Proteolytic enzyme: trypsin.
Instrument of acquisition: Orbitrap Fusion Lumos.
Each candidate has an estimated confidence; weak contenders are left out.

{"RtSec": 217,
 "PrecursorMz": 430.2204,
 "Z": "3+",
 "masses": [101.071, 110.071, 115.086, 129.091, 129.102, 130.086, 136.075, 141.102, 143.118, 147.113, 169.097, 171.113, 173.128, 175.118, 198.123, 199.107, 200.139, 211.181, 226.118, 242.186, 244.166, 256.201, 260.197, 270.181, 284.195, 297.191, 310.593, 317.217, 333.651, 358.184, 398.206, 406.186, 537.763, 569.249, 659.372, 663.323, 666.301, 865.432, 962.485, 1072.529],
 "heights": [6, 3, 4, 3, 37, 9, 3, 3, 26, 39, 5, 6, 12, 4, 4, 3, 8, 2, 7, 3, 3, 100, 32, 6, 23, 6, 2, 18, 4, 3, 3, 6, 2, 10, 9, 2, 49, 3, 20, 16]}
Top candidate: TPQPAKPYAC[Carbamidomethyl]R
Match probability: 0.99
Alternative assignments: none close
Modified residues: carbamidomethylation on C10
Calculated monoisotopic mass: 1287.6394 Da
Precursor mass error: -0.0 ppm
Backbone bonds with an ion: 7 of 10
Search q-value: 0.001
Measured neutral mass: 1287.639 Da
Order taken from the database: T1-P2, A5-K6, A9-C10
Assignments: 175.12 y1, 406.19 y3, 569.25 y4, 666.30 y5, 333.65 y5++, 865.43 y7, 962.49 y8, 199.11 b2, 171.11 a2, 297.19 int. PAK, 101.07 imm Q, 136.08 imm Y